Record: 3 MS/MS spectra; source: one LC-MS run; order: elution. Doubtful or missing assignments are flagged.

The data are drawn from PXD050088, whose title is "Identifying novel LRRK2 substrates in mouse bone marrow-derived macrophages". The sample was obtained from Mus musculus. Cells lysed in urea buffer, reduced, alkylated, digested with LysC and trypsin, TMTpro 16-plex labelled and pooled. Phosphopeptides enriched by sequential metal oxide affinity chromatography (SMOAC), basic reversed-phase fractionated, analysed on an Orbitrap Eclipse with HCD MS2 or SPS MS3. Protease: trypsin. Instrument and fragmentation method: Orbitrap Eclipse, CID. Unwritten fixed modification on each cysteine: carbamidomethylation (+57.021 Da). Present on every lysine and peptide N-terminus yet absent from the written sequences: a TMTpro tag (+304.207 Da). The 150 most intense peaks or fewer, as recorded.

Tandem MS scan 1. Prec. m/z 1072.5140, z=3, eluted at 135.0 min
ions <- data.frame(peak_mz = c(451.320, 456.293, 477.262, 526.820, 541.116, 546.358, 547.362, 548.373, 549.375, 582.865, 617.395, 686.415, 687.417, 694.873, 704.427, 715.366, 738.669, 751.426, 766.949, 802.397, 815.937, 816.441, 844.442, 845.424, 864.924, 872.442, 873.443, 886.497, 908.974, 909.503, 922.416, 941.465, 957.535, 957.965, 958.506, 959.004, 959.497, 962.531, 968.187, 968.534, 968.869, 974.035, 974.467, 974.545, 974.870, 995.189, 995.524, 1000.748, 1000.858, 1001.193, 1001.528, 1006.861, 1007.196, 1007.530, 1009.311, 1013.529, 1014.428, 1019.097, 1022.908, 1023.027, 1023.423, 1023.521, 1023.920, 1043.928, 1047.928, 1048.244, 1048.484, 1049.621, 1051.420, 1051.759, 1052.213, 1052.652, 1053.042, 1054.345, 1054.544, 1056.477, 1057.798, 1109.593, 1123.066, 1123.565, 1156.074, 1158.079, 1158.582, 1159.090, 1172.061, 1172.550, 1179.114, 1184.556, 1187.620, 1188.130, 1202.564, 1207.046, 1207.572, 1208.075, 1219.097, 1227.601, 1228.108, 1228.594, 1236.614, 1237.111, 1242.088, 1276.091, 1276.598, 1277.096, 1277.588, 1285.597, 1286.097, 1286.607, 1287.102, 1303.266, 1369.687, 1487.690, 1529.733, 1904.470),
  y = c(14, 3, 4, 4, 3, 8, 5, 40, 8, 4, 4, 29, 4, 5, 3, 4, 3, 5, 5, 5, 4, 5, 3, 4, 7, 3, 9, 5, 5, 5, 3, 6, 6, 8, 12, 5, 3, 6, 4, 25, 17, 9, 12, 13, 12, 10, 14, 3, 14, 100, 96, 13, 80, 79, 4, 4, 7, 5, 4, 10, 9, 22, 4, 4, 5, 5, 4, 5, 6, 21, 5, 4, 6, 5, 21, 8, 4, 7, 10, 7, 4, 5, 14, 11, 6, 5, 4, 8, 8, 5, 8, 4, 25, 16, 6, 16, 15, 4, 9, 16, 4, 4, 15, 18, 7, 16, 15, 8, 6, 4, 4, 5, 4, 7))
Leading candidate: SSKAS(ph)LGS(ph)LEGEVEAEASS(ph)PK
Match probability: 75%
Competing matches: SS(ph)KASLGS(ph)LEGEVEAEASS(ph)PK (10%); something else (15%)
Peak labels, taking the likeliest candidate:
451.32 y1
548.37 y2
715.37 y3
802.40 y4
873.44 y5
1202.56 y8
1487.69 y11
456.29 b3²⁺
864.92 b10²⁺
957.97 b12²⁺
1172.06 b16²⁺
1207.57 b17²⁺
617.40 y3-H3PO4
704.43 y4-H3PO4
1056.48 y7-NH3
1184.56 y8-H2O
582.87 b6-H3PO4²⁺
694.87 b8-H3PO4²⁺
751.43 b9-H3PO4²⁺
815.94 b10-H3PO4²⁺
844.44 b11-H3PO4²⁺
908.97 b12-H3PO4²⁺
958.51 b13-H3PO4²⁺
1023.03 b14-H3PO4²⁺
1123.07 b16-H3PO4²⁺
1158.58 b17-H3PO4²⁺
1242.09 b18-H2O²⁺
1285.60 b19-H3PO4²⁺
549.38 y2+i
816.44 b10-H3PO4²⁺+i
959.00 b13-H3PO4²⁺+i
1023.52 b14-H3PO4²⁺+i
1123.57 b16-H3PO4²⁺+i
1159.09 b17-H3PO4²⁺+i
1208.08 b17²⁺+i
1286.10 b19-H3PO4²⁺+i
1286.61 b19-H3PO4²⁺+2i
1287.10 b19-H3PO4²⁺+3i

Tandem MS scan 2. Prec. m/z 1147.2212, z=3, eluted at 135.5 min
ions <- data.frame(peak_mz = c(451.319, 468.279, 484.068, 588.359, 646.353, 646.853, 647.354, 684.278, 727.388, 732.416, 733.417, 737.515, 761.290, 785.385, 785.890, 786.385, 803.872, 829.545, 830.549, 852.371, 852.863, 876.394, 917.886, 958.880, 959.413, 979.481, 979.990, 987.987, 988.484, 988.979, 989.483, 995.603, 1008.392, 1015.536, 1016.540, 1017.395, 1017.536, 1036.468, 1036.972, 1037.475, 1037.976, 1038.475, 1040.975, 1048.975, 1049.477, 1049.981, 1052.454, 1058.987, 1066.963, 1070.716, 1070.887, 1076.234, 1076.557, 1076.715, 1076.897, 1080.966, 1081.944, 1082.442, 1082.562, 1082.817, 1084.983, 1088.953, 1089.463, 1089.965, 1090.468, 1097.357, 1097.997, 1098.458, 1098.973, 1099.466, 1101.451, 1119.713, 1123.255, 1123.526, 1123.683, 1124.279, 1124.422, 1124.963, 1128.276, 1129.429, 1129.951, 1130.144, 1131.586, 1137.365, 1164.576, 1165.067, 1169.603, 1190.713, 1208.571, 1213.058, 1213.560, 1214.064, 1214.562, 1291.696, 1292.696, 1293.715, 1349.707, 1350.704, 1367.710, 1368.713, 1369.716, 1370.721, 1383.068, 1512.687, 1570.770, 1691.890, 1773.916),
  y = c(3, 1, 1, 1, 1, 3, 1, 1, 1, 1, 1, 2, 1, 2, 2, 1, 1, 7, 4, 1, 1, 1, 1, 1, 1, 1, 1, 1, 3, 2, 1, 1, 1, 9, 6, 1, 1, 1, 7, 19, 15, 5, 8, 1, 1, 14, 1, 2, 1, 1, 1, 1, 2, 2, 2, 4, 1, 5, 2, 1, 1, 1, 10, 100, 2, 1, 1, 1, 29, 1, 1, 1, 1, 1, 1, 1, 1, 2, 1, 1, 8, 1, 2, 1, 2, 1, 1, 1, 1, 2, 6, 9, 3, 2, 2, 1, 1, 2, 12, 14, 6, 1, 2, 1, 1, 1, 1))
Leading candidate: LGEQGPEPGPTPPQT(ph)PT(ph)PPST(ph)PPLAK
Match probability: 60%
Competing matches: LGEQGPEPGPTPPQT(ph)PT(ph)PPS(ph)TPPLAK (25%); something else (15%)
Peak labels, taking the likeliest candidate:
451.32 y1
829.55 y5
1291.70 y9
646.35 y9²⁺
785.39 y11²⁺
1036.97 y15²⁺
1213.06 y19²⁺
732.42 b4
1015.54 b7
1169.60 b9
1367.71 b11
987.99 y15-H3PO4²⁺
1349.71 b11-H2O
785.89 y11²⁺+i
786.39 y11²⁺+2i
830.55 y5+i
988.48 y15-H3PO4²⁺+i
988.98 y15-H3PO4²⁺+2i
989.48 y15-H3PO4²⁺+3i
1016.54 b7+i
1017.54 b7+2i
1213.56 y19²⁺+i
1214.06 y19²⁺+2i
1214.56 y19²⁺+3i
1292.70 y9+i
1368.71 b11+i
1369.72 b11+2i
1370.72 b11+3i

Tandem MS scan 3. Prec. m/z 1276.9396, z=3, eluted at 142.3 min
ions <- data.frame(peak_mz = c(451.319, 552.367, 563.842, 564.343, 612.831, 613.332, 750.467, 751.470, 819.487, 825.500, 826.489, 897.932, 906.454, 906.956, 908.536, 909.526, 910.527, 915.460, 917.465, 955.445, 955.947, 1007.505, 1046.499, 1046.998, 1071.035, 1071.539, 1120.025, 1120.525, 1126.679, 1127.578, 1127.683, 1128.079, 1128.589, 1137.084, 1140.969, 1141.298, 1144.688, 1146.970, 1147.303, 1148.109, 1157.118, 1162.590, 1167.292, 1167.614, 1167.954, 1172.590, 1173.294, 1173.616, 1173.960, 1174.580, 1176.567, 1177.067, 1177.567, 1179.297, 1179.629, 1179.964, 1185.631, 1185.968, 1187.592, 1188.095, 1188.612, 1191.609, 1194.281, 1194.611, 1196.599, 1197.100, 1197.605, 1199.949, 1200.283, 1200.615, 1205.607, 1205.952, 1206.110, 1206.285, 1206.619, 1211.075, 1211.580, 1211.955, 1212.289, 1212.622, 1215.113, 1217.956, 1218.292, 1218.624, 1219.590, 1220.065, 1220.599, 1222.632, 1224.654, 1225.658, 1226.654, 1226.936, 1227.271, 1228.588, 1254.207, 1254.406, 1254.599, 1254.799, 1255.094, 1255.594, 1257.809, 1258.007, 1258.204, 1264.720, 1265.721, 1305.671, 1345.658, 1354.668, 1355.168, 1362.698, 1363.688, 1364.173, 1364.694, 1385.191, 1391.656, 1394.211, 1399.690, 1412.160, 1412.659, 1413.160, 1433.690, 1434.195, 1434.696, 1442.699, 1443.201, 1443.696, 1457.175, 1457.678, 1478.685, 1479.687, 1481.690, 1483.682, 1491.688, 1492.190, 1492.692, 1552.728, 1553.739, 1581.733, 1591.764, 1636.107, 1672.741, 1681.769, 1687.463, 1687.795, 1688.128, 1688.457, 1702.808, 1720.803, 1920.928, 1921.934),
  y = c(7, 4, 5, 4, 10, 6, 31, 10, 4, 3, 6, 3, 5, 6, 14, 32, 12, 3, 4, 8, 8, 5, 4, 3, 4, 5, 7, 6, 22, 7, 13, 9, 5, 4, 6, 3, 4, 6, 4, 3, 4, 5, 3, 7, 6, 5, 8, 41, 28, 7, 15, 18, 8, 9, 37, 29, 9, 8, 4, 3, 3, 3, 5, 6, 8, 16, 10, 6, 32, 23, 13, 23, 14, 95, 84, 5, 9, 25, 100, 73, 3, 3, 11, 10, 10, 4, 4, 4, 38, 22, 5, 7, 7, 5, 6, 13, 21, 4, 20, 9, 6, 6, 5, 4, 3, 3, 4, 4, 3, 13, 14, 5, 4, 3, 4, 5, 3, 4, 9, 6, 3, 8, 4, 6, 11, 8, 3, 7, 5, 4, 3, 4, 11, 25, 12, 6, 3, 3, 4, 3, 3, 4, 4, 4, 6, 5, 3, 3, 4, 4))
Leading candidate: HQVRT(ph)PS(ph)PLALEDTVELSS(ph)PPLS(ph)PTTK
Match probability: 90%
Competing matches: none found
Peak labels:
451.32 y1
552.37 y2
750.47 y4
917.47 y5
1224.65 y8
612.83 y8²⁺
1391.66 y9
1478.69 y10
1591.76 y11
1720.80 y12
1920.93 y14
1412.16 y22²⁺
825.50 b4
1219.59 b18²⁺
819.49 y5-H3PO4
1126.68 y8-H3PO4
563.84 y8-H3PO4²⁺
1702.81 y12-H2O
908.54 b5-H3PO4
1172.59 b7-H3PO4
1046.50 b15-NH3²⁺
1211.08 b18-NH3²⁺
564.34 y8-H3PO4²⁺+i
613.33 y8²⁺+i
751.47 y4+i
1047.00 b15-NH3²⁺+i
1127.68 y8-H3PO4+i
1211.58 b18-NH3²⁺+i
1225.66 y8+i
1226.65 y8+2i
1412.66 y22²⁺+i
1413.16 y22²⁺+2i
1479.69 y10+i
1921.93 y14+i